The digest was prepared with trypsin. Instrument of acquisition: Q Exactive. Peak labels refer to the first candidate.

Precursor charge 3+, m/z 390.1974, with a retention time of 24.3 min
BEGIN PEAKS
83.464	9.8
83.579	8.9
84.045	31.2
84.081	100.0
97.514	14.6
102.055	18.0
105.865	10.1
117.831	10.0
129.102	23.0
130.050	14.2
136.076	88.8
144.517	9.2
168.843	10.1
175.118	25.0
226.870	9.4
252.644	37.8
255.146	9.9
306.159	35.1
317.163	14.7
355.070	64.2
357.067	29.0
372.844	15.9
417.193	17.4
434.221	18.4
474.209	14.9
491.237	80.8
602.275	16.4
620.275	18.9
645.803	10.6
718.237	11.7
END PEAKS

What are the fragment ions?
- y1 +R, 175.118
- y2 +M, 306.159
- y3 +Q, 434.221
- y4 +G, 491.237
- y5 +E, 620.275
- b2++ +KK, 129.102
- y3-NH3, 417.193
- y4-NH3, 474.209
- y5-H2O, 602.275
- immonium E-H2O, 84.045
- immonium K-NH3, 84.081
- immonium E, 102.055
- immonium Y, 136.076

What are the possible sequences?
KKEYEGQMR
Match probability: 0.99

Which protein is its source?
Putative 2-oxoglutarate dehydrogenase subunit (C3747_9g293, A0A2V2XGN7, Trypanosoma cruzi), residues 532 to 540 (other genes whose proteins hold it: 2).

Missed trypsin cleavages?
Cleavage did not occur after K1 and K2; the total is 2.

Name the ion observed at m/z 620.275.
The signal at m/z 620.275 corresponds to y5, namely the last 5 residues (EGQMR), charge 1+.